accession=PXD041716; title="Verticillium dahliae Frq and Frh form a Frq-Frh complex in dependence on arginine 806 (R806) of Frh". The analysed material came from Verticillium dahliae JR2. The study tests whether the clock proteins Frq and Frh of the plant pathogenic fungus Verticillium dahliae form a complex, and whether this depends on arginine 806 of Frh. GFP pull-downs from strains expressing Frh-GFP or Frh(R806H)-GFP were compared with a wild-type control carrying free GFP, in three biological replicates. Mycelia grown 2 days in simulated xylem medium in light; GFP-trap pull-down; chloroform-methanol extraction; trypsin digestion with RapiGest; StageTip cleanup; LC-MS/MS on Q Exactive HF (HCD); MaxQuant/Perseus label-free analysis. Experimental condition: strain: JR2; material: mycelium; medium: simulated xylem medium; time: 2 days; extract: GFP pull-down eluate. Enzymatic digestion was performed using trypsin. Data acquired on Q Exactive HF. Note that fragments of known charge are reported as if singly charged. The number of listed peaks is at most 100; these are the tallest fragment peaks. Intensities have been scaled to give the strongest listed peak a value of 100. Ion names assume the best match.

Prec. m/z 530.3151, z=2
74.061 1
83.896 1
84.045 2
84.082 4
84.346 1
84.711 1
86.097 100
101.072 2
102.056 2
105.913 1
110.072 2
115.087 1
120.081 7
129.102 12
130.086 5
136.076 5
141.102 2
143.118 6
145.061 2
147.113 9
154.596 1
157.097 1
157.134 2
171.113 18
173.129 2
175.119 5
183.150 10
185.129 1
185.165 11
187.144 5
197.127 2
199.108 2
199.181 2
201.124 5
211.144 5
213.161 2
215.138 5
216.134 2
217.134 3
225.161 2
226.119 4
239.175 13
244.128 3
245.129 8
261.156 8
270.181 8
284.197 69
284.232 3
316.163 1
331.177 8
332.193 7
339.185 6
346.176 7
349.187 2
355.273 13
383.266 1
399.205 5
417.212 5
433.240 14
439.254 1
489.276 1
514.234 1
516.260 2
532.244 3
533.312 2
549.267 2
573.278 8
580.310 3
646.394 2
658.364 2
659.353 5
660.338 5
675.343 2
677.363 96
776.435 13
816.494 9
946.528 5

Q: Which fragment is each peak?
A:
y1	147.113
y2	261.156
y3	332.193
y4	433.240
y5	580.310
y6	677.363
y6 2+	339.185
y7	776.435
y9	946.528
b2	171.113
b3	284.197
b4	383.266
y1-H2O	129.102
y1-NH3	130.086
y2-NH3	244.128
y6-H2O	659.353
y6-NH3	660.338
a2	143.118
a4	355.273
int LV-CO	185.165
int VP	197.127
int LV	213.161
int PF-CO	217.134
int PF	245.129
int GLV	270.181
int PFT	346.176
int PFTA	417.212
imm. T	74.061
imm. K-NH3	84.082
imm. L/I	86.097
imm. F	120.081

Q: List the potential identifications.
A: LGLVPFTANK (prob. 99%)

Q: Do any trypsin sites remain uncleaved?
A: It has none.

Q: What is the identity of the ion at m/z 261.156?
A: m/z 261.156 is identified as y2, representing the last 2 residues (NK), charge 1+.